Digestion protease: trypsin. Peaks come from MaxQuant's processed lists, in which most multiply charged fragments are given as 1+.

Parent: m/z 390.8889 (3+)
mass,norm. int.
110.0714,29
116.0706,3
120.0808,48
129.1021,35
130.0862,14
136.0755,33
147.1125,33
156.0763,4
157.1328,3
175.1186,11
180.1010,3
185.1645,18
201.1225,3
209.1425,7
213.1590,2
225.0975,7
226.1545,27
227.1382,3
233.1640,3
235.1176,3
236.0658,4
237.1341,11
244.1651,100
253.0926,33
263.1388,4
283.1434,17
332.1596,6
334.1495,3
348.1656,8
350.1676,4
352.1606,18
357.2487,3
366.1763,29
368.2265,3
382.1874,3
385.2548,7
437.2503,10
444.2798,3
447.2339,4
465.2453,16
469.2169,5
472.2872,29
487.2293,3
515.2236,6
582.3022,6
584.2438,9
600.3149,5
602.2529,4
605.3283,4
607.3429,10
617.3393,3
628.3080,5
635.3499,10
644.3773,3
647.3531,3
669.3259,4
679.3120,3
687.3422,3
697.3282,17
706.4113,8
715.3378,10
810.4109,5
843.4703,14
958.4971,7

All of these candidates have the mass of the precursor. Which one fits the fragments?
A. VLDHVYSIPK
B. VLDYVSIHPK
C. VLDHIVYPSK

The peptide is VLDHVYSIPK (A). Matched b and y ions by option: 10 for A, 5 for B and 6 for C.

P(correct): 0.99
Interpreted peaks: 147.11 (y1), 244.17 (y2), 357.25 (y3), 444.28 (y4), 607.34 (y5), 706.41 (y6), 843.47 (y7), 958.50 (y8), 213.16 (b2), 465.25 (b4), 129.10 (y1-H2O), 130.09 (y1-NH3), 226.15 (y2-H2O), 227.14 (y2-NH3), 447.23 (b4-H2O), 185.16 (a2), 437.25 (a4), 332.16 (int. VYS-H2O), 350.17 (int. VYS), 352.16 (int. DHV), 366.18 (int. LDH), 487.23 (int. HVYS), 515.22 (int. DHVY), 110.07 (immonium H), 136.08 (immonium Y)